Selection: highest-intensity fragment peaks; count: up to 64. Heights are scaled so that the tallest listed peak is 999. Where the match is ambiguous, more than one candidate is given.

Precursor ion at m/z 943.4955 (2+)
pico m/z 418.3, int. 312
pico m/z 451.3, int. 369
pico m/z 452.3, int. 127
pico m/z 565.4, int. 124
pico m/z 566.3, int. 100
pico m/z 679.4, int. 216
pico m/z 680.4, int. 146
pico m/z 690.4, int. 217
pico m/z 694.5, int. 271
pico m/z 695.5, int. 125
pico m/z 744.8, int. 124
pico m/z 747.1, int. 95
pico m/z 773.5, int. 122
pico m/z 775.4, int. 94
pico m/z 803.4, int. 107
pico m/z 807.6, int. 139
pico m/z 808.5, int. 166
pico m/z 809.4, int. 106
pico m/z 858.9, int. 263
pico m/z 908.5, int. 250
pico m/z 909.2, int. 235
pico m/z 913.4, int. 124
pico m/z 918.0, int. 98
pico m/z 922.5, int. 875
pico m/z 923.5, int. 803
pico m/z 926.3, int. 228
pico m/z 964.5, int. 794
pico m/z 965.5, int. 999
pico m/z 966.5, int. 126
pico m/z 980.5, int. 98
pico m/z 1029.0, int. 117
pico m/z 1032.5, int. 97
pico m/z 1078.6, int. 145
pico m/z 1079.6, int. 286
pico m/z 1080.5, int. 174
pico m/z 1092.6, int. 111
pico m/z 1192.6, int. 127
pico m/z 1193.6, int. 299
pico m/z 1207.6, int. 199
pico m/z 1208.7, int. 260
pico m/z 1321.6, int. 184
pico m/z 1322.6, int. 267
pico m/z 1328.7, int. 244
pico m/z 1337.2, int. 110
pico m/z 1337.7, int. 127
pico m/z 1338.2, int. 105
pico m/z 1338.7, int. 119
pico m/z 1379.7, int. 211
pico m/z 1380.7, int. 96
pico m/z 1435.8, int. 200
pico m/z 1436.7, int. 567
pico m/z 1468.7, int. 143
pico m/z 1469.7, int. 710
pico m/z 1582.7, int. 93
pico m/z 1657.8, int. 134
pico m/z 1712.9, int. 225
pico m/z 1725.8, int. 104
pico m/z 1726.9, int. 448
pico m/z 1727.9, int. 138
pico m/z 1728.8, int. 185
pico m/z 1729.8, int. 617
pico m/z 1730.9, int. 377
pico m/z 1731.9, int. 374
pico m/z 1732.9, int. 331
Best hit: [+304.2071]-LFELDGVELDFER 0.99
Theoretical neutral mass: 1884.9794 Da | Precursor error: -1.6 ppm | Share of listed intensity explained: 33% | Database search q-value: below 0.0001
Explained peaks:
pico m/z 418.3, int. 312 (b1)
pico m/z 451.3, int. 369 (y3)
pico m/z 452.3, int. 127 (y3 isotope)
pico m/z 565.4, int. 124 (b2)
pico m/z 566.3, int. 100 (y4)
pico m/z 679.4, int. 216 (y5)
pico m/z 680.4, int. 146 (n/a)
pico m/z 690.4, int. 217 (n/a)
pico m/z 694.5, int. 271 (b3)
pico m/z 695.5, int. 125 (b3 isotope)
pico m/z 744.8, int. 124 (n/a)
pico m/z 747.1, int. 95 (n/a)
pico m/z 773.5, int. 122 (n/a)
pico m/z 775.4, int. 94 (n/a)
pico m/z 803.4, int. 107 (n/a)
pico m/z 807.6, int. 139 (b4)
pico m/z 808.5, int. 166 (y6)
pico m/z 809.4, int. 106 (y6 isotope)
pico m/z 858.9, int. 263 (n/a)
pico m/z 908.5, int. 250 (n/a)
pico m/z 909.2, int. 235 (n/a)
pico m/z 913.4, int. 124 (n/a)
pico m/z 918.0, int. 98 (n/a)
pico m/z 922.5, int. 875 (b5)
pico m/z 923.5, int. 803 (n/a)
pico m/z 926.3, int. 228 (n/a)
pico m/z 964.5, int. 794 (y8)
pico m/z 965.5, int. 999 (n/a)
pico m/z 966.5, int. 126 (n/a)
pico m/z 980.5, int. 98 (n/a)
pico m/z 1029.0, int. 117 (n/a)
pico m/z 1032.5, int. 97 (n/a)
pico m/z 1078.6, int. 145 (b7)
pico m/z 1079.6, int. 286 (y9)
pico m/z 1080.5, int. 174 (y9 isotope)
pico m/z 1092.6, int. 111 (n/a)
pico m/z 1192.6, int. 127 (y10)
pico m/z 1193.6, int. 299 (n/a)
pico m/z 1207.6, int. 199 (b8)
pico m/z 1208.7, int. 260 (n/a)
pico m/z 1321.6, int. 184 (y11)
pico m/z 1322.6, int. 267 (n/a)
pico m/z 1328.7, int. 244 (n/a)
pico m/z 1337.2, int. 110 (n/a)
pico m/z 1337.7, int. 127 (n/a)
pico m/z 1338.2, int. 105 (n/a)
pico m/z 1338.7, int. 119 (n/a)
pico m/z 1379.7, int. 211 (n/a)
pico m/z 1380.7, int. 96 (n/a)
pico m/z 1435.8, int. 200 (b10)
pico m/z 1436.7, int. 567 (n/a)
pico m/z 1468.7, int. 143 (y12)
pico m/z 1469.7, int. 710 (n/a)
pico m/z 1582.7, int. 93 (n/a)
pico m/z 1657.8, int. 134 (n/a)
pico m/z 1712.9, int. 225 (n/a)
pico m/z 1725.8, int. 104 (n/a)
pico m/z 1726.9, int. 448 (n/a)
pico m/z 1727.9, int. 138 (n/a)
pico m/z 1728.8, int. 185 (n/a)
pico m/z 1729.8, int. 617 (n/a)
pico m/z 1730.9, int. 377 (n/a)
pico m/z 1731.9, int. 374 (n/a)
pico m/z 1732.9, int. 331 (n/a)

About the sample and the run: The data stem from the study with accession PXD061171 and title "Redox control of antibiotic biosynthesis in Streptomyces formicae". Sample source (organism): Streptomyces formicae. Sample details: material: whole-cell biomass; medium: SFM agar; time: 5 days growth. Proteins were digested with trypsin. Setup: Orbitrap Eclipse, CID. MS2 resolution: low (0.5 m/z tolerance).